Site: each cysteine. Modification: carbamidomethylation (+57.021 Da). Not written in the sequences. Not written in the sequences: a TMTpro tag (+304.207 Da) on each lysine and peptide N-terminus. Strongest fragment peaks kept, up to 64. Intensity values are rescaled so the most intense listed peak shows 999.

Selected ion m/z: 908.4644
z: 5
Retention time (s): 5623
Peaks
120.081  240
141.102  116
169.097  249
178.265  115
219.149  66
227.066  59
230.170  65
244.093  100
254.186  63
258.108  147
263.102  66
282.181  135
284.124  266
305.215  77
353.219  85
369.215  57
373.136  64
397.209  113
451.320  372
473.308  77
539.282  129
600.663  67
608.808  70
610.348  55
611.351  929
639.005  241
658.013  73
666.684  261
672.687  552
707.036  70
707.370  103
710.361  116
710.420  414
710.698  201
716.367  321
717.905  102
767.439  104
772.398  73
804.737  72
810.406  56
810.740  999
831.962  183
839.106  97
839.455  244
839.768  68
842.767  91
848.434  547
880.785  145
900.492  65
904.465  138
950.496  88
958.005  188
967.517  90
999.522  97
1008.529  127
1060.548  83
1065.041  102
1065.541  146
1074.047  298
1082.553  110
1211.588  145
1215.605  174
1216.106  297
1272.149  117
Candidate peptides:
  KAHCLSEVEHDTMPADLPAIAADFVEDQEVCK 0.99
PTMs: only the fixed ones
Elemental formula: C178[13C]21H316N44[15N]6O63S3
Monoisotopic mass: 4537.2749 Da
Error: +2.4 ppm
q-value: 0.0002
From protein: Albumin (Alb, P07724)
Location: 310-341
Taxon: Mus musculus
Neutral mass: 4537.286 Da
Stretches of unproven order: K1-H3, C4-E7, P14-A15, I20-V25
Peak assignments: 120.081 immonium F, 141.102 int PA-CO, 169.097 int PA, 244.093 int DQ, 258.108 int QE, 263.102 int DF, 282.181 int LPA, 284.124 int PAD, 305.215 tag ion, 353.219 int PAIA, 373.136 int EDQ, 397.209 int PADL, 451.320 y1, 473.308 b3(2+), 539.282 int PAIAAD, 600.663 b10(3+), 611.351 y2, 639.005 b11(3+), 672.687 b12(3+), 710.420 y3, 716.367 b13(3+), 717.905 b7(2+), 767.439 b8(2+), 772.398 b15(3+), 810.740 b16(3+), 831.962 b9(2+), 839.455 y4, 848.434 b17(3+), 880.785 b18(3+), 900.492 b10(2+), 904.465 b19(3+), 950.496 y5-NH3, 958.005 b11(2+), 967.517 y5, 999.522 b12-H2O(2+), 1008.529 b12(2+), 1065.041 b13-H2O(2+), 1065.541 b13-H2O(2+) M+1, 1074.047 b13(2+), 1082.553 y6, 1211.588 y7, 1215.605 b16(2+), 1216.106 b16(2+) M+1, 1272.149 b17(2+)

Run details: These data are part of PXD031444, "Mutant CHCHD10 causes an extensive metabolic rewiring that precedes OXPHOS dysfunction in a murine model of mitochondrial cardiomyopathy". Organism: Mus musculus. Sample details: material: heart. The protease used was trypsin. These are HCD spectra acquired on Orbitrap Fusion Lumos.